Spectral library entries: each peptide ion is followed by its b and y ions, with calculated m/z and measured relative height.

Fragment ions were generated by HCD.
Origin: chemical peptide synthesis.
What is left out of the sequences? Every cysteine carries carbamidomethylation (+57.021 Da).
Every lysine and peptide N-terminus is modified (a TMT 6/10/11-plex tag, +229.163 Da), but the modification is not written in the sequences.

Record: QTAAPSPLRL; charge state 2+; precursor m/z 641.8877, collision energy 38
(132.102,2) "y1"
(288.203,8) "y2"
(358.229,75) "b1"
(401.287,1) "y3"
(459.276,33) "b2"
(498.340,10) "y4"
(530.314,51) "b3"
(576.340,37) "b9^2+"
(601.351,100) "b4"
(682.425,29) "y6"
(698.403,5) "b5"
(753.462,13) "y7"
(785.435,46) "b6"
(824.499,15) "y8"
(925.547,31) "y9"
(995.572,6) "b8"

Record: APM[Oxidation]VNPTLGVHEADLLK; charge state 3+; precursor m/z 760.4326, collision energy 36
(301.207,61) "b1"
(376.276,94) "y1"
(489.360,56) "y2"
(527.808,85) "y7^2+"
(545.295,18) "b3"
(577.343,6) "y8^2+"
(602.444,75) "y3"
(605.853,5) "y9^2+"
(644.364,19) "b4"
(662.395,5) "y10^2+"
(681.874,25) "b11^2+"
(717.471,51) "y4"
(746.395,29) "b12^2+"
(758.407,66) "b5"
(761.446,33) "y12^2+"
(781.914,11) "b13^2+"
(788.508,100) "y5"
(818.467,5) "y13^2+"
(839.427,21) "b14^2+"
(917.551,94) "y6"
(956.507,11) "b7"
(990.045,12) "y16^2+"
(1054.609,59) "y7"
(1069.591,10) "b8"
(1126.613,25) "b9"
(1153.678,11) "y8"
(1210.699,31) "y9"
(1225.681,32) "b10"
(1323.783,5) "y10"
(1362.740,5) "b11"
(1424.831,4) "y11"
(1521.884,5) "y12"

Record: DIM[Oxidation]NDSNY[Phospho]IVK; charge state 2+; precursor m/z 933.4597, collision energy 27
(345.197,43) "b1"
(376.276,100) "y1"
(458.281,27) "b2"
(475.344,30) "y2"
(588.428,13) "y3"
(605.317,15) "b3"
(719.360,7) "b4"
(831.458,8) "y4"
(834.386,69) "b5"
(921.419,6) "b6"
(945.501,8) "y5"
(1032.533,72) "y6"
(1147.560,12) "y7"
(1261.603,11) "y8"
(1391.575,11) "b9"
(1408.638,9) "y9"
(1490.644,24) "b10"
(1521.722,11) "y10"

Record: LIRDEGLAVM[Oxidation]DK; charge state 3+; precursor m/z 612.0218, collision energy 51
(306.723,14) "b3^2+"
(343.254,96) "b1"
(364.237,44) "b4^2+"
(376.276,100) "y1"
(428.758,24) "b5^2+"
(456.338,57) "b2"
(457.269,36) "b6^2+"
(491.303,33) "y2"
(513.811,23) "b7^2+"
(549.329,17) "b8^2+"
(598.864,2) "b9^2+"
(612.439,10) "b3"
(638.338,3) "y3"
(672.381,5) "b10^2+"
(727.466,12) "b4"
(856.509,10) "b5"
(913.530,22) "b6"
(1026.615,12) "b7"
(1097.652,9) "b8"